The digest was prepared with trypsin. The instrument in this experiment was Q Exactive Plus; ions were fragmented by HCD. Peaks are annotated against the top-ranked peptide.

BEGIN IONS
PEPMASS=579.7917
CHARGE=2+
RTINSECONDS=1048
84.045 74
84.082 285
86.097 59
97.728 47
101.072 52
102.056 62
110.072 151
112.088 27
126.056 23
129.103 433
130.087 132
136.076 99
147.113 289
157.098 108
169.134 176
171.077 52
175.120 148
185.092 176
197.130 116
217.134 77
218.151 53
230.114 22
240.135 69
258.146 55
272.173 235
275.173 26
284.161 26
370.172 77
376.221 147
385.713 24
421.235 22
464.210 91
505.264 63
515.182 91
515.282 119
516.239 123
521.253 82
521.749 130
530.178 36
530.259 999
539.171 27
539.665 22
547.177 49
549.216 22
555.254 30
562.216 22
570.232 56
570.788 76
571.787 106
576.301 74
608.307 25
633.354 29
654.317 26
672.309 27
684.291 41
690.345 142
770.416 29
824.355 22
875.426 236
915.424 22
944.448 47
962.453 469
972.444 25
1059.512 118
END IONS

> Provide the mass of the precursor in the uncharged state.
1157.569 Da, where the mass equals 2 times (m/z − 1.00728).

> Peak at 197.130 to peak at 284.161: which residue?
The gap amounts to 87.031; the matching residue is serine (S) at residue mass 87.032.

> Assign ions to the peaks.
imm E-H2O	84.045
imm K-NH3	84.082
imm Q	101.072
imm E	102.056
y1-H2O	129.103
y1-NH3	130.087
y1	147.113
internal-PS-CO	157.098
a2	169.134
internal-PS	185.092
b2	197.130
internal-TQ	230.114
y2-NH3	258.146
y2	275.173
b3	284.161
internal-PSGQ	370.172
y3	376.221
y4	505.264
y10-H2O²⁺	521.253
y10-NH3²⁺	521.749
y10²⁺	530.259
internal-PSGQNA	555.254
precursor-H2O²⁺	570.788
y5	576.301
b7	654.317
y6	690.345
y8	875.426
y9-H2O	944.448
y9	962.453
y10	1059.512

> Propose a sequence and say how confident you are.
1. VPSGQNAETQK: very high

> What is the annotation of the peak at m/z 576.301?
m/z 576.301 is assigned as y5, that is, the last 5 residues (AETQK), charge 1+.

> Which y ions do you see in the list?
y1, y2, y3, y4, y5, y6, y8, y9 and y10.

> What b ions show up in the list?
b2, b3 and b7.

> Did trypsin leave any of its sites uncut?
Zero missed sites.